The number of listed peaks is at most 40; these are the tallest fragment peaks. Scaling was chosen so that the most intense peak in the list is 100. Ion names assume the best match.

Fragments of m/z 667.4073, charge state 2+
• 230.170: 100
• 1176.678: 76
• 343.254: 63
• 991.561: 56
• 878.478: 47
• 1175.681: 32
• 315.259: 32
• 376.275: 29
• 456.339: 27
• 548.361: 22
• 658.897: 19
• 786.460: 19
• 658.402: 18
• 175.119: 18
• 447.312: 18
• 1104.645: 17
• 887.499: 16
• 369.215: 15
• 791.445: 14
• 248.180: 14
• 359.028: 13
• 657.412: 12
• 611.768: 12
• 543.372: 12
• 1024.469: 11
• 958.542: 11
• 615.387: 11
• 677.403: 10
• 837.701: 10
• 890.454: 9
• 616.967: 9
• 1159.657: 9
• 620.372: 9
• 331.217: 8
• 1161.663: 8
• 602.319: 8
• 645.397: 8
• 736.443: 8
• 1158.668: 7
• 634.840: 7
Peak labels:
y1: 376.275
y2: 447.312
y3: 548.361
y4: 677.403
y5: 791.445
y6: 878.478
y7: 991.561
b1: 343.254
b2: 456.339
b3: 543.372
b4: 657.412
b5: 786.460
b6: 887.499
b7: 958.542
a1: 315.259
precursor-H2O++: 658.402
precursor-NH3++: 658.897
tag ion: 230.170
Likeliest peptide: [+229.1629]-IISNETAK[+229.1629] (very high)
Chemical formula: C53[13C]8H106N12[15N]2O18 | Calculated monoisotopic mass: 1332.8019 Da | Matched intensity: 62% | Observed mass: 1332.800 Da | Stretches of unproven order: none

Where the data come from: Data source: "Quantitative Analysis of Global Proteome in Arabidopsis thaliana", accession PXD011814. Sampled organism(s): Arabidopsis thaliana. Proteolysis: trypsin. Instrument: Q Exactive (fragmentation by HCD).